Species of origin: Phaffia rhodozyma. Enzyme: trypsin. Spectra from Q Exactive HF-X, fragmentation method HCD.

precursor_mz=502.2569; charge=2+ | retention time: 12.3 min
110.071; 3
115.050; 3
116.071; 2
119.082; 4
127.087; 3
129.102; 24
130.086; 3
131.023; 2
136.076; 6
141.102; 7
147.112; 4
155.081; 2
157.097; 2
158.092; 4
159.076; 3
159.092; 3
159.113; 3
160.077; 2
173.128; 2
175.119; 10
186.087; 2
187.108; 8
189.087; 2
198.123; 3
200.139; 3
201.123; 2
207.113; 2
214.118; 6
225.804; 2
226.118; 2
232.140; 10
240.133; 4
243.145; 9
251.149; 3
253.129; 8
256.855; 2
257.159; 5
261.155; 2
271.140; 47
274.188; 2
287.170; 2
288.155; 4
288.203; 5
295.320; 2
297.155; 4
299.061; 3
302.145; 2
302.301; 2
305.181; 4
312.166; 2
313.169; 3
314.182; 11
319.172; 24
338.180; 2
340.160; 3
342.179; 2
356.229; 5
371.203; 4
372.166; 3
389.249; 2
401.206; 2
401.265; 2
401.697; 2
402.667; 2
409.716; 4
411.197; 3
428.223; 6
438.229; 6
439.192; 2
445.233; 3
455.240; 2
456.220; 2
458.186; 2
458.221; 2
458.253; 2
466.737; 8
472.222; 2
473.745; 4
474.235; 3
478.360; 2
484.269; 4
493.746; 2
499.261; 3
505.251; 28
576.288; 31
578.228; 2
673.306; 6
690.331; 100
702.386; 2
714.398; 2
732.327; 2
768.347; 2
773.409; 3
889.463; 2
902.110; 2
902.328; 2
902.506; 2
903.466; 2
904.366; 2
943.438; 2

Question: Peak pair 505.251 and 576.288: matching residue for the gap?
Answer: Delta = 71.037; match: alanine (A) (residue mass 71.037).

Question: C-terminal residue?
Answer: Residue: arginine (R).

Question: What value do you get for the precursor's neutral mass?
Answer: A neutral mass of 1002.499 Da follows from (m/z − 1.00728) × 2.

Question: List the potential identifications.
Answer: AK[GG]NAWSGR - 99%

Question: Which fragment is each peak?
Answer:
y1 +R 175.119
y2 +G 232.140
y3 +S 319.172
y4 +W 505.251
y4^2 253.129
y5 +A 576.288
y6 +N 690.331
y7^2 +K[GG] 466.737
b2 +AK[GG] 314.182
b3 +N 428.223
b4 +A 499.261
y1-NH3 158.092
y3-NH3 302.145
y6-NH3 673.306
y7-NH3^2 458.221
b2-NH3 297.155
b3-NH3 411.197
precursor-NH3^2 493.746
int NA 186.087
int NAW 372.166
imm W 159.092

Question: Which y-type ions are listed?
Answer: y1, y2, y3, y4, y5, y6 and y7.